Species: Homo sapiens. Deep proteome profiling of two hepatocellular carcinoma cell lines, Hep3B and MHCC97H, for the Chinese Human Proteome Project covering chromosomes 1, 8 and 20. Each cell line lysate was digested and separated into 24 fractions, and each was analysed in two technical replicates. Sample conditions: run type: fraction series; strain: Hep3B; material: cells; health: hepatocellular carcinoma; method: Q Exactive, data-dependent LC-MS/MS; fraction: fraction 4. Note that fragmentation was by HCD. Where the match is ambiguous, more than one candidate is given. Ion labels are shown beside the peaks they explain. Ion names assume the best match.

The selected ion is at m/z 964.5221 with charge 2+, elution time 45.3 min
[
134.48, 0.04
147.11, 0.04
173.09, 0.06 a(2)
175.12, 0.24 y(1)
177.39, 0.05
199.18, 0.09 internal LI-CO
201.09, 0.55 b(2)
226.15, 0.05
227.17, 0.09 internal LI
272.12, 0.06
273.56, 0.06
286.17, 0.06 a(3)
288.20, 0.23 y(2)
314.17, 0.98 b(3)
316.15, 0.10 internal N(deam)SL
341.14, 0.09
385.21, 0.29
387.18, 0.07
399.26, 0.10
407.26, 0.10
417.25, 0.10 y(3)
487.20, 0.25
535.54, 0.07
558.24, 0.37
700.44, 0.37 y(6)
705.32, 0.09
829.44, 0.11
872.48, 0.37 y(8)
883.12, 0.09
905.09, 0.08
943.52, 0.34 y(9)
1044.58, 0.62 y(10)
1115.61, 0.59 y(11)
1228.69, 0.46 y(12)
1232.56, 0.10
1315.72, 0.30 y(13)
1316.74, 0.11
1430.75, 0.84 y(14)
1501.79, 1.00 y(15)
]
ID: AELIAN(deam)SLATAGDGLIELR
Assignment confidence: 99%
Molecular formula: C83H142N22O30; Bonds covered: 14 of 18; Protein: Prohibitin 1 (PHB1, P35232); Taxon: Homo sapiens; Measured neutral mass: 1927.030 Da; Order not fixed by the main ion series: A1-E2, G12-D13, G14-I16